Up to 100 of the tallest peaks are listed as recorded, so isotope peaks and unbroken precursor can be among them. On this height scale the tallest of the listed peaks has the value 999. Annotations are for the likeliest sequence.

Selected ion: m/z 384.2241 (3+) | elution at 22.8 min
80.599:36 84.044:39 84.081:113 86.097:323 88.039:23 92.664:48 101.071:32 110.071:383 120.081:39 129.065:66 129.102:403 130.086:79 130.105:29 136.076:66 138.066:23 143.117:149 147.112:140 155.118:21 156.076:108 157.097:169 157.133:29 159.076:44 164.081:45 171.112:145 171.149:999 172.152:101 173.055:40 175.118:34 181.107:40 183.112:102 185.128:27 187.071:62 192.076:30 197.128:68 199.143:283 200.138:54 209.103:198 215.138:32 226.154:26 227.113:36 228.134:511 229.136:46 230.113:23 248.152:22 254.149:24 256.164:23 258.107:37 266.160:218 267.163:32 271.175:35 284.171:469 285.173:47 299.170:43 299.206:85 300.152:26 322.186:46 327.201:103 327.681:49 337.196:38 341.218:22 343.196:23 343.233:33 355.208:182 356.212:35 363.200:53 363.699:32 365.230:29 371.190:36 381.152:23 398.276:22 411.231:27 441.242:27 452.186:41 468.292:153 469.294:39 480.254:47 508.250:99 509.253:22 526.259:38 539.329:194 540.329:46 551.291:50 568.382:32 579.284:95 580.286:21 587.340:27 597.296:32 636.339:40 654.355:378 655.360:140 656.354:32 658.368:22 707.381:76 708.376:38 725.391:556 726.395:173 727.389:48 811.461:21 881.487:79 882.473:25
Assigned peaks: 147.112 y1 +K, 284.171 y2 +H, 355.208 y3 +A, 468.292 y4 +L, 185.128 b2 +AL, 129.102 y1-H2O, 130.086 y1-NH3, 266.160 y2-H2O, 337.196 y3-H2O, 157.133 a2, 322.186 int(LAH), 84.081 imm(K-NH3), 86.097 imm(L/I), 110.071 imm(H), 130.105 y1-H2O 13C, 267.163 y2-H2O 13C, 285.173 y2 13C, 356.212 y3 13C, 469.294 y4 13C
Proposed peptides:
#1 ALGSLPSGLAHK	near certain, 99%
Mods: none; Chemical formula: C51H87N15O15; Error: -0.1 ppm; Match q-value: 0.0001

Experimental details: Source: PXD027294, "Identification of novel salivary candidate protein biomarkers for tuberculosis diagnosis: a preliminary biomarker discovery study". The sample was taken from Homo sapiens. Sample details: material: saliva. Proteins were subjected to digestion with trypsin. Instrument: Q Exactive; fragmentation: HCD.